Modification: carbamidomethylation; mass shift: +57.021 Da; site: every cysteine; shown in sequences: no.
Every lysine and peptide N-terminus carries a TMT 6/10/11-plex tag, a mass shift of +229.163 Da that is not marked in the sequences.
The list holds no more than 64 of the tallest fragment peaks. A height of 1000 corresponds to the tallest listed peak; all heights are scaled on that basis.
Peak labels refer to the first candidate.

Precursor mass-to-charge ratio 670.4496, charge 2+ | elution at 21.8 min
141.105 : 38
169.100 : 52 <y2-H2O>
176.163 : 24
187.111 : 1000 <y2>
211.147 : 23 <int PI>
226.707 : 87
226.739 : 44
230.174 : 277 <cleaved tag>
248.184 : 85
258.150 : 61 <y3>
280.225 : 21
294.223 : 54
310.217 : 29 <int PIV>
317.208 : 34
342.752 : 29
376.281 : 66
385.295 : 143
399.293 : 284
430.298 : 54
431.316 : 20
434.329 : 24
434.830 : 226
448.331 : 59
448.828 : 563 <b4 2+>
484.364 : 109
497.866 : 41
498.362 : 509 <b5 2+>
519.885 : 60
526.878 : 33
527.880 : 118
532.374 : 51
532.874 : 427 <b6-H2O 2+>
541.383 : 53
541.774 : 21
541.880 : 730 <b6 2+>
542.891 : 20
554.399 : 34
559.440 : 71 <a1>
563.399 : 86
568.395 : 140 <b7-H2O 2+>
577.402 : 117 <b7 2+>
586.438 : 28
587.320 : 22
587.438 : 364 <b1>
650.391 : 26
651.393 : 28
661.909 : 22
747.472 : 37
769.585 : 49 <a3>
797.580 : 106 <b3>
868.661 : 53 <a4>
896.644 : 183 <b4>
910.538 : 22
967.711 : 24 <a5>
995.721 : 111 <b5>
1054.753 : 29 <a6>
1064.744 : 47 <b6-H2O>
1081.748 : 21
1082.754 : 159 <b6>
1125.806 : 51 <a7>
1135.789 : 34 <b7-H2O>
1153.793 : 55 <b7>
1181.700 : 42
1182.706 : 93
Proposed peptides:
  KPIVVSAPA (confidence 99%)
Modified residues: only the fixed ones | Theoretical neutral mass: 1338.8641 Da | Precursor error: +15.3 ppm | Intensity explained: 70% | Bond coverage: 6 of 8 | Specificity: one end was not made by the enzyme

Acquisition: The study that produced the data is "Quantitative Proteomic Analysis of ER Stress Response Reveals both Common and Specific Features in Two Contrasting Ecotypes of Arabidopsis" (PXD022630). The sample analysed here came from Arabidopsis thaliana. Recorded for this sample: material: whole seedlings. The protease here was trypsin. Which instrument and fragmentation? Q Exactive and HCD.